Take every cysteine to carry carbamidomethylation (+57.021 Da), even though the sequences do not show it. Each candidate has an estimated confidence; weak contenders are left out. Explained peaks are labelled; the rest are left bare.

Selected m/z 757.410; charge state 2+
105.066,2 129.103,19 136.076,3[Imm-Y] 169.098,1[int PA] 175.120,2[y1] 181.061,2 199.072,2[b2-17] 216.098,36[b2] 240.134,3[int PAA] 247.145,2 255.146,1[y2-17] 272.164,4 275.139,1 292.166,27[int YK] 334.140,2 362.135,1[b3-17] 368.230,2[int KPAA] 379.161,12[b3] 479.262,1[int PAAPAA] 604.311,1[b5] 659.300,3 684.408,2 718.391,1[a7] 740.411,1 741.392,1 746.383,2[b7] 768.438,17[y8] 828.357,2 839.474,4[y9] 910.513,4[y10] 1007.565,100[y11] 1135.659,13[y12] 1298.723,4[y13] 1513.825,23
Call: SQYKPAAPAAASVPR - 0.99
Monoisotopic mass: 1512.8049 Da
Explained intensity: 79%
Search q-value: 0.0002
Source protein: Leukotriene A-4 hydrolase homolog (SMACR_09169, A0A8S9A0X3)
Location: 254-268
Taxon: Sordaria macrospora
Order not fixed by the main ion series: S1-Q2, P8-P14

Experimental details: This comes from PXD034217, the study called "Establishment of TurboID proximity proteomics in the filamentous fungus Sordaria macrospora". Organism(s): Sordaria macrospora. Sample conditions: material: mycelium; medium: Sordaria Westergaard's medium with 50 nM biotin and 40 mg/L arginine; time: 4 days growth; treatment: biotin boost 10 µM, 30 min; extract: biotin affinity purification (Strep-Tactin). The sample was digested using trypsin. MS used: Q Exactive HF. Processing: isotope clusters collapsed and converted to charge 1; other peaks left as measured.